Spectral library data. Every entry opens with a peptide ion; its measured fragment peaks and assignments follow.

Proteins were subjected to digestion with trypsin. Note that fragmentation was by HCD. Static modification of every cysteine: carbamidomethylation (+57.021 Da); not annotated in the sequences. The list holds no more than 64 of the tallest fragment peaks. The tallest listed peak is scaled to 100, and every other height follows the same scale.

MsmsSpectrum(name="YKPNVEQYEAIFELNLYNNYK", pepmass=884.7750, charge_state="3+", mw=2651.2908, ions={200.140: (15, "int(LN-CO)"), 212.104: (35, "int(PN)"), 228.135: (22, "int(LN)"), 229.094: (12, "int(NN)"), 244.166: 11, 249.124: (21, "int(FE-CO)"), 258.109: (11, "int(EQ)"), 261.160: (15, "int(IF)"), 277.119: (42, "int(FE)"), 278.115: (21, "int(YN)"), 292.165: (34, "b2"), 293.113: (16, "int(YE)"), 310.177: (20, "y2"), 311.172: (26, "int(PNV)"), 339.166: (12, "int(VEQ-H2O)"), 357.176: (11, "int(VEQ)"), 364.152: (20, "int(YEA)"), 390.203: (14, "int(IFE)"), 391.201: (16, "int(NLY)"), 392.156: (12, "int(YNN)"), 424.220: (33, "y3"), 440.217: (20, "int(PNVE)"), 521.238: (21, "y4-NH3"), 538.263: (61, "y4"), 548.278: 11, 568.272: (27, "int(PNVEQ)"), 602.330: (15, "b5"), 612.292: 11, 684.298: (11, "y5-NH3"), 701.326: (100, "y5"), 703.342: 11, 731.342: (19, "int(PNVEQY)"), 732.357: 11, 733.360: (28, "b12-NH3²⁺"), 814.410: (48, "y6"), 848.389: 27, 859.433: (28, "b7"), 860.382: 24, 911.435: (20, "y7-NH3"), 928.454: (67, "y7"), 931.416: 35, 939.424: 13, 1022.496: (14, "b8"), 1023.479: 12, 1024.503: (11, "y8-NH3"), 1025.490: 11, 1027.472: 10, 1041.539: (56, "y8"), 1043.529: 13, 1044.504: 17, 1059.509: 12, 1075.512: 15, 1146.548: 12, 1147.551: 14, 1151.535: (18, "b9"), 1152.538: (25, "b9+i"), 1170.583: (33, "y9"), 1205.549: (13, "b10-NH3"), 1222.573: (69, "b10"), 1258.511: 14, 1300.619: (14, "y10-NH3"), 1317.657: (53, "y10"), 1335.649: (36, "b11"), 1430.737: (11, "y11")})
Conf.: very strong

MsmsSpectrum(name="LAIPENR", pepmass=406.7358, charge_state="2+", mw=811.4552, ions={69.071: 3, 70.066: (12, "P immonium"), 72.082: 11, 74.061: 2, 84.045: (4, "E-H2O immonium"), 84.082: 5, 86.097: (100, "L/I immonium"), 87.056: (8, "N immonium"), 88.040: 3, 101.071: 2, 102.055: (2, "E immonium"), 110.072: 4, 112.087: (2, "R-NH3 immonium"), 115.051: 2, 120.081: 15, 129.103: 5, 130.087: 3, 132.077: 13, 136.076: 4, 141.102: 2, 143.118: 2, 147.113: 5, 157.134: (23, "a2"), 158.093: (2, "y1-NH3"), 159.092: 2, 171.113: 2, 175.119: (13, "y1"), 176.107: 2, 184.072: 2, 185.129: (21, "b2"), 185.164: 3, 195.088: 2, 209.056: 3, 215.140: 2, 226.083: 6, 243.110: 7, 244.166: 2, 258.132: (6, "y4²⁺"), 263.103: 2, 266.113: 2, 271.176: 2, 272.139: (2, "y2-NH3"), 272.172: 2, 279.146: 1, 280.130: 2, 288.203: 5, 289.162: (6, "y2"), 303.178: 12, 308.124: 2, 341.223: 2, 389.733: 2, 401.287: 5, 418.205: (5, "y3"), 472.325: 19, 498.230: (2, "y4-NH3"), 515.258: (28, "y4"), 517.272: 6, 571.394: 13, 628.342: (4, "y5"), 630.358: 9, 682.426: 2, 697.310: 2, 698.312: 2, 699.388: 3})
Conf.: very strong

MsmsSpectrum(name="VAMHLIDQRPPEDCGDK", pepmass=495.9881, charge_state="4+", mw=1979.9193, ions={143.118: (17, "a2"), 147.113: (70, "y1"), 167.082: 13, 173.129: 79, 175.090: 13, 175.119: 22, 181.061: 13, 183.113: 21, 185.165: 24, 187.145: 17, 200.140: 13, 201.124: 47, 215.140: 14, 219.133: 18, 223.156: 23, 232.112: 48, 244.166: 15, 249.123: 27, 251.150: 25, 269.107: 34, 277.119: 61, 278.154: 18, 310.177: 41, 322.134: 19, 340.144: (50, "int(AMH)"), 379.201: 18, 390.202: 41, 453.229: (16, "int(AMHL)"), 457.245: 30, 479.193: (35, "y4"), 479.260: (14, "int(HLID)"), 492.287: 14, 560.598: (36, "y14³⁺"), 560.933: (44, "y14³⁺+i"), 564.277: 26, 573.326: 13, 592.755: (27, "y10-NH3²⁺"), 601.266: (61, "y10²⁺"), 602.257: 17, 620.305: 19, 628.291: 16, 658.781: (20, "y11²⁺"), 681.340: 14, 715.320: (47, "y12²⁺"), 721.391: 35, 723.342: 13, 733.393: 47, 746.412: 13, 749.358: 18, 760.403: 21, 763.354: (14, "y13-NH3²⁺"), 771.864: (41, "y13²⁺"), 773.344: 20, 777.385: 15, 779.393: 24, 790.451: 30, 792.429: 84, 840.396: (13, "y14²⁺"), 840.888: 15, 861.463: 21, 879.461: 100, 894.453: 29, 917.370: (26, "y8"), 951.446: 13})
Conf.: very strong